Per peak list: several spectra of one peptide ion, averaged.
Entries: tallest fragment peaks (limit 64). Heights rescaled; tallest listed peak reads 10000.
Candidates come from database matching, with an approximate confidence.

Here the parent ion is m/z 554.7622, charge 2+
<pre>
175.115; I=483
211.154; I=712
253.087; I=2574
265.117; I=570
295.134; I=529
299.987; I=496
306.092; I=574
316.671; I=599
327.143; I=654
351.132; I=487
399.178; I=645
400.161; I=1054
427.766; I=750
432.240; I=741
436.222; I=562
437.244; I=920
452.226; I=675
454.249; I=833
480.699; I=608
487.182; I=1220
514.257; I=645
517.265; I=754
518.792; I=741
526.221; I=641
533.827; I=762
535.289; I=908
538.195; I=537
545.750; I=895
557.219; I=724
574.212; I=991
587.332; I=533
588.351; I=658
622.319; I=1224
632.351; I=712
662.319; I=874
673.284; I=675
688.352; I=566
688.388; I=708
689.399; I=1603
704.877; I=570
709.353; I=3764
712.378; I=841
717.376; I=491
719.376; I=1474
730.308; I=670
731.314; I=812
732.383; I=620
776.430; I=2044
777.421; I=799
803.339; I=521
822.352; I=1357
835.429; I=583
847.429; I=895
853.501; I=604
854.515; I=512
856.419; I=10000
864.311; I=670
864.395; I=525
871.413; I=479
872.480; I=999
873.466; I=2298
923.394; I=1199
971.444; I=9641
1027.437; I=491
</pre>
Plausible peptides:
1) HDFSSVGFGR [99%]
Monoisotopic mass: 1107.5098 Da
Cleavages seen: 8 of 9
Order taken from the database: F8-G9
Annotated peaks: {"y1": 175.115, "b2": 253.087, "b3": 400.161, "y4": 436.222, "b4": 487.182, "y5": 535.289, "prec-18^2+": 545.750, "b5": 574.212, "y6": 622.319, "b6": 673.284, "y7": 709.353, "b7": 730.308, "y8": 856.419, "y9": 971.444}

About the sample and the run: Organism: Zea mays. These are CID spectra.